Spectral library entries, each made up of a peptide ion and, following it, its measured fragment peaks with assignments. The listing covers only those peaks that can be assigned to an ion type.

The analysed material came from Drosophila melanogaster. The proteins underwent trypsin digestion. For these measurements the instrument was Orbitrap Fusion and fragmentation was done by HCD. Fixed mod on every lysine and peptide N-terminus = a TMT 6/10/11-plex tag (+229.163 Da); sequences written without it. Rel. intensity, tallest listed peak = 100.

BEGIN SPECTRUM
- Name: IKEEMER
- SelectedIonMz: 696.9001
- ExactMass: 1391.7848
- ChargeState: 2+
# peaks
158.09 (8) = y1-NH3,
175.12 (100) = y1,
230.17 (84) = cleaved tag,
304.16 (9) = y2,
315.26 (16) = a1,
343.25 (18) = b1,
435.20 (38) = y3,
479.80 (23) = b4²⁺,
545.32 (12) = b5²⁺,
564.25 (33) = y4,
609.85 (19) = b6²⁺,
687.90 (11) = prec-H2O²⁺,
688.39 (80) = prec-NH3²⁺,
693.29 (10) = y5,
700.51 (14) = b2,
801.56 (8) = a3,
829.56 (20) = b3,
930.60 (11) = a4,
958.60 (25) = b4,
1050.55 (19) = y6,
1089.64 (12) = b5
END SPECTRUM
Conf.: high, 99%

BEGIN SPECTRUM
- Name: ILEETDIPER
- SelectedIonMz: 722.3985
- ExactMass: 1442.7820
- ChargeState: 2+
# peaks
158.09 (3) = y1-NH3,
175.12 (33) = y1,
199.11 (4) = internal PE-CO,
227.10 (8) = internal PE,
230.17 (55) = cleaved tag,
243.13 (6) = internal LE,
287.13 (3) = y2-NH3,
315.26 (22) = a1,
343.25 (29) = b1,
384.19 (29) = y3-NH3,
401.21 (24) = y3,
456.34 (14) = b2,
497.27 (5) = y4-NH3,
514.30 (100) = y4,
557.39 (3) = a3,
585.38 (16) = b3,
629.33 (3) = y5,
686.43 (3) = a4,
714.42 (13) = b4,
730.37 (8) = y6,
815.47 (5) = b5,
859.42 (8) = y7,
912.49 (4) = b6-H2O,
930.50 (78) = b6,
988.46 (7) = y8,
1015.59 (3) = a7,
1043.58 (9) = b7,
1101.54 (18) = y9
END SPECTRUM
Conf.: high, 99%

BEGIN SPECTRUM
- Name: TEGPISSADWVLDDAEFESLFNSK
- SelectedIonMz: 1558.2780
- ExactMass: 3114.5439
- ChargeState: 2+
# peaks
230.17 (100) = cleaved tag,
303.22 (7) = a1,
331.22 (9) = b1,
376.28 (47) = y1,
432.27 (21) = a2,
460.26 (38) = b2,
463.31 (11) = y2,
517.28 (14) = b3,
577.35 (37) = y3,
699.42 (27) = a5,
724.42 (32) = y4,
727.42 (15) = b5,
814.45 (11) = b6,
924.53 (9) = y6,
1087.55 (42) = b9,
1200.65 (8) = y8,
1400.72 (12) = y10
END SPECTRUM
Conf.: high, 99%

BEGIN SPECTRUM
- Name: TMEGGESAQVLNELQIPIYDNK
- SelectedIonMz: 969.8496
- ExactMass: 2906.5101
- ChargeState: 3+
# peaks
183.15 (17) = internal IP-CO,
211.14 (7) = internal IP,
226.08 (8) = internal NE-H2O,
228.13 (11) = internal QV,
230.17 (98) = cleaved tag,
242.15 (7) = internal LQ,
244.09 (20) = internal NE,
331.22 (7) = b1,
357.18 (18) = internal LNE,
376.28 (53) = y1,
462.26 (6) = b2,
490.32 (42) = y2,
591.30 (15) = b3,
605.35 (20) = y3,
648.32 (6) = b4,
705.34 (11) = b5,
768.41 (33) = y4,
806.39 (8) = a6,
834.39 (32) = b6,
881.49 (7) = y5,
903.41 (16) = b7-H2O,
921.41 (24) = b7,
964.46 (6) = a8,
974.45 (9) = b8-H2O,
978.55 (100) = y6,
992.45 (26) = b8,
1091.63 (12) = y7,
1092.52 (7) = a9,
1120.51 (60) = b9,
1219.58 (28) = b10,
1332.67 (10) = b11
END SPECTRUM
Conf.: high, 99%